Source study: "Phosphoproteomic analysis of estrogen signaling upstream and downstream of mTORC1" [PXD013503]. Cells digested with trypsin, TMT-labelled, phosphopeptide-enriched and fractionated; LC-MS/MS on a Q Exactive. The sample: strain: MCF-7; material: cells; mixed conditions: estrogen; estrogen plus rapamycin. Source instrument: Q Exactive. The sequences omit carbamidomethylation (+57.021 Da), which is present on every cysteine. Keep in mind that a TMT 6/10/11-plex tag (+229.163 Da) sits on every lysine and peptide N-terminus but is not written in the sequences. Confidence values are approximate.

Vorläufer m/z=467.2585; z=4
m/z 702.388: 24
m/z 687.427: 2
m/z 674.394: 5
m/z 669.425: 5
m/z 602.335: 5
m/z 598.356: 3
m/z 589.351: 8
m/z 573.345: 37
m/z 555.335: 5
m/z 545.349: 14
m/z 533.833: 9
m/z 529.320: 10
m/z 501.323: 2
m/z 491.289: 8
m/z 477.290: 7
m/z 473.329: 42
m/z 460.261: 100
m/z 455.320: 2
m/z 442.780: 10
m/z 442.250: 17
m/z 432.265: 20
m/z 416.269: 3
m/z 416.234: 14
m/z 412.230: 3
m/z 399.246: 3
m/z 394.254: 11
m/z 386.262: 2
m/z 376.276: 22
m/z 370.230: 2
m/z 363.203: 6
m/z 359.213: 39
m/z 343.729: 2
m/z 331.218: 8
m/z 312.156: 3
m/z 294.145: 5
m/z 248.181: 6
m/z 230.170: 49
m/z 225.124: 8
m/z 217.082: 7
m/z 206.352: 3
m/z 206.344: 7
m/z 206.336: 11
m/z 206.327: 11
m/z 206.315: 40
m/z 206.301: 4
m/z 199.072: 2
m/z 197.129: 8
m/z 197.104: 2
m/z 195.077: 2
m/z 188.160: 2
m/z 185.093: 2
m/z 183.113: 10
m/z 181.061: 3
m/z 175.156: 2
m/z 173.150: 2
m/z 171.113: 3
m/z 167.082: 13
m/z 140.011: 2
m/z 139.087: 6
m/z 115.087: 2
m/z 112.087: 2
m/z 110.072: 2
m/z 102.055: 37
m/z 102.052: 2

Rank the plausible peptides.
ETIELS[+79.9663]PTGRPK
Conf.: 99%

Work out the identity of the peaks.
{"376.276": "y1", "473.329": "y2", "343.729": "y4++", "394.254": "y5++", "442.780": "y6++", "359.213": "b1", "460.261": "b2", "573.345": "b3", "702.388": "b4", "455.320": "y2-H2O", "669.425": "y4-NH3", "477.290": "y7-H3PO4++", "533.833": "y8-H3PO4++", "598.356": "y9-H3PO4++", "442.250": "b2-H2O", "555.335": "b3-H2O", "331.218": "a1", "432.265": "a2", "545.349": "a3", "674.394": "a4", "412.230": "int(PTGR)", "102.055": "E immonium", "112.087": "R-NH3 immonium", "230.170": "whole tag"}

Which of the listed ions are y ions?
y1, y2, y4, y5 and y6.